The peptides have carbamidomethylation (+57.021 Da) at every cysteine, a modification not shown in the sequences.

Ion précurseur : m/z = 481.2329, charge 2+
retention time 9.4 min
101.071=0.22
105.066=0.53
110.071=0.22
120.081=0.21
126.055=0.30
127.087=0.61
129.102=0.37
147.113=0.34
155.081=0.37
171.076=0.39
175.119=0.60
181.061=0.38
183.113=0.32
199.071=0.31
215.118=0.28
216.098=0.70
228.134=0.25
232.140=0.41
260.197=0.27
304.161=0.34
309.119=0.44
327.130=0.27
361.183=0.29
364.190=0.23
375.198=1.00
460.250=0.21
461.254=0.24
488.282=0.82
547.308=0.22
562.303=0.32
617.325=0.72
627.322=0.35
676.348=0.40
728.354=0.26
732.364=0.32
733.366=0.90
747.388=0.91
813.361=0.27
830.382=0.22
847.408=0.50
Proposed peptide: ESQELAER
Assignment confidence: confident
Mods: none
Formula: C38H64N12O17
Mass error: +0.0 ppm
Measured neutral mass: 960.451 Da
Ions assigned:
* 101.071 = imm. Q
* 175.119 = y1
* 199.071 = b2-H2O
* 304.161 = y2
* 327.130 = b3-H2O
* 364.190 = y6-H2O^2
* 375.198 = y3
* 488.282 = y4
* 617.325 = y5
* 728.354 = y6-NH3

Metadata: Sample details: organism: Arabidopsis thaliana; strain: Col-0; material: purified chloroplasts from rosette leaves; time: about 9 weeks after sowing; medium: potting mix, short day (10 h light); extract: PreOmics iST lysis, S-trap tryptic digest. The protein sample was treated with trypsin for digestion. MS2 spectra: HCD, acquired on Q Exactive HF.